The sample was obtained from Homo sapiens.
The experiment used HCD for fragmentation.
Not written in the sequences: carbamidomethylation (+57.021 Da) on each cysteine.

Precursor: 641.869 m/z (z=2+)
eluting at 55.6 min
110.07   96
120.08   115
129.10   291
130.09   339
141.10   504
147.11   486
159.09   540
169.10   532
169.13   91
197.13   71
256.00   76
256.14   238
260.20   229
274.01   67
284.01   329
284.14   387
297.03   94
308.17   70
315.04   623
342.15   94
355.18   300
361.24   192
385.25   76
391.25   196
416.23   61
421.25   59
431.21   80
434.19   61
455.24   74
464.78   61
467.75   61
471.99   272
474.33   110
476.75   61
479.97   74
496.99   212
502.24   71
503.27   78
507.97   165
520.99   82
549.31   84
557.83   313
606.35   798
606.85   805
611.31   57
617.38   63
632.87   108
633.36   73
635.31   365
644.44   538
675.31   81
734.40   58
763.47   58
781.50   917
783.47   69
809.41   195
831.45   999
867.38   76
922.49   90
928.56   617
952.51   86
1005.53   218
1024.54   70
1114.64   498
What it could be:
#1 APWFHGILTLK, 99%
Elemental formula: C64H95N15O13
Calculated monoisotopic mass: 1281.7234 Da
Intensity explained: 71%
Protein match: SH2 domain-containing protein 4A (SH2D4A, Q9H788)
Position in protein: 345-355
Measured neutral mass: 1281.723 Da
Order not shown by the fragments: G6-I7
Labelled peaks:
ion	m/z
y7	781.50
y10++ isotope	606.85
y10++	606.35
y8	928.56
immonium W	159.09
y6	644.44
b2	169.10
a2	141.10
y9	1114.64
y1	147.11
int PW	284.14
y1-NH3	130.09
y9++	557.83
b3	355.18
y1-H2O	129.10
int PW-CO	256.14
y2	260.20
b9-H2O	1005.53
y7++	391.25
b7	809.41
y3	361.24
immonium F	120.08
y4	474.33
p-H2O++	632.87
immonium H	110.07
int FHG	342.15
b8	922.49
y9-NH3++	549.31
int PWF	431.21
b9-H2O++	503.27
int GILT	385.25
int FHGI	455.24
p-NH3++	633.36
b4	502.24
int HGI	308.17
y8++	464.78
int HGIL	421.25